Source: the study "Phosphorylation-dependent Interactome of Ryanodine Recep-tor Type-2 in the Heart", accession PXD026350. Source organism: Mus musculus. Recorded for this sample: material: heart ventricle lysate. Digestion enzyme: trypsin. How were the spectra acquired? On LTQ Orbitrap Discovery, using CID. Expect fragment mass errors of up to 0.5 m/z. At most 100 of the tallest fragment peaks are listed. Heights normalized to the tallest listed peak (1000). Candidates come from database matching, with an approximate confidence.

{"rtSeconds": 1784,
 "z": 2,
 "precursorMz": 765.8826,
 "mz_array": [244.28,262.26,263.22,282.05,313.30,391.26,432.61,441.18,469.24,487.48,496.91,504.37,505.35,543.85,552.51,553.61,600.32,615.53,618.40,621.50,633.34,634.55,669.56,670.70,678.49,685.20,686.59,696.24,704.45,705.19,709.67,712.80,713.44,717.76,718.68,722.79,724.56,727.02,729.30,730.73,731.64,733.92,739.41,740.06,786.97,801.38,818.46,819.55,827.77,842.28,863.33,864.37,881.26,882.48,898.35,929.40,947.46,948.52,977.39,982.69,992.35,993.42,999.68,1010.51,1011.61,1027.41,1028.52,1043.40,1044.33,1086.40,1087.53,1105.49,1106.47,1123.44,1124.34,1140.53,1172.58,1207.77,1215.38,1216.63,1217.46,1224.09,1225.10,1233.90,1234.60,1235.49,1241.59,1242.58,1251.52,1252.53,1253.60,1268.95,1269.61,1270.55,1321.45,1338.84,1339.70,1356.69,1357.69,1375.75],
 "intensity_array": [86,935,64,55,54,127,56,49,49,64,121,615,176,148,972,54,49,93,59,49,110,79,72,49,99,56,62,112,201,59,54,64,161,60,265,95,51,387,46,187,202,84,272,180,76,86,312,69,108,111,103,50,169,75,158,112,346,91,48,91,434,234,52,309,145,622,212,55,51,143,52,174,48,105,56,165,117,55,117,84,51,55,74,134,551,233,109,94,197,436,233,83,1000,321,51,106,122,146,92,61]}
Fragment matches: 262.26 (y2) | 282.05 (b2-NH3) | 391.26 (y3) | 504.37 (y4) | 505.35 (y4 M+1) | 552.51 (y9 2+) | 633.34 (y5) | 704.45 (y6) | 713.44 (b5) | 801.38 (y7-NH3) | 818.46 (y7) | 819.55 (y7 M+1) | 898.35 (b7) | 947.46 (y8) | 948.52 (y8 M+1) | 1010.51 (b8-NH3) | 1011.61 (b8-NH3 M+1) | 1027.41 (b8) | 1028.52 (b8 M+1) | 1140.53 (b9) | 1269.61 (b10) | 1270.55 (b10 M+1) | 1339.70 (b11-NH3) | 1356.69 (b11) | 1357.69 (b11 M+1)
What it could be: {"[Carbamidomethyl]-QLERENAELESR": "50%", "QLE[Carbamidomethyl]RENAELESR": "15%"}
Precursor neutral mass: 1529.751 Da